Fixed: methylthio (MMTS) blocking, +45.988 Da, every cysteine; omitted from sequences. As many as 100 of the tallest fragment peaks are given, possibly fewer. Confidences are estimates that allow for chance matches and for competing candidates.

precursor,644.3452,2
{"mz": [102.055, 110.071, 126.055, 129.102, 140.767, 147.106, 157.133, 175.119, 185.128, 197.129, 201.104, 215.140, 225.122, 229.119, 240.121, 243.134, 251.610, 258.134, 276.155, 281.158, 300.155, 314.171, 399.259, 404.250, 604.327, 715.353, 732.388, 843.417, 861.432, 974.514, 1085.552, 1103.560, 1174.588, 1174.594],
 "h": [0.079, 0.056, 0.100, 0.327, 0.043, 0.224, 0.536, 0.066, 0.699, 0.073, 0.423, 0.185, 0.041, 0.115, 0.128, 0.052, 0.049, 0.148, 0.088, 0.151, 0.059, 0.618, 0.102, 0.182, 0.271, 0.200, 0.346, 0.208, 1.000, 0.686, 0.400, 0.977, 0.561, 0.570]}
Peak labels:
m/z 861.43: y7
m/z 1103.56: y9
m/z 185.13: b2
m/z 974.51: y8
m/z 314.17: b3
m/z 1174.59: y10
m/z 157.13: a2
m/z 1085.55: y9-H2O
m/z 732.39: y6
m/z 129.10: y1-H2O
m/z 604.33: y5
m/z 843.42: y7-H2O
m/z 215.14: EI-CO internal
m/z 404.25: y3
m/z 276.16: y2
m/z 102.06: imm E
m/z 243.13: EI internal
m/z 225.12: EI-H2O internal
Potential peptides:
* IAEIEQAEKEK (prob. 99%)
Matched intensity: 74%; Residues the ladder does not order: A7-E8, E10-K11

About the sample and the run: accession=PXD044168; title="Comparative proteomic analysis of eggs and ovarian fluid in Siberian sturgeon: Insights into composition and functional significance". The sample is from Acipenser baerii. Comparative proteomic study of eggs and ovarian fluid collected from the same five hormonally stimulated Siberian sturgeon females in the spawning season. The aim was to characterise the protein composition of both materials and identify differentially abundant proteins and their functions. Protease for the digest: trypsin. Tandem mass spectra were obtained on Orbitrap Exploris 480.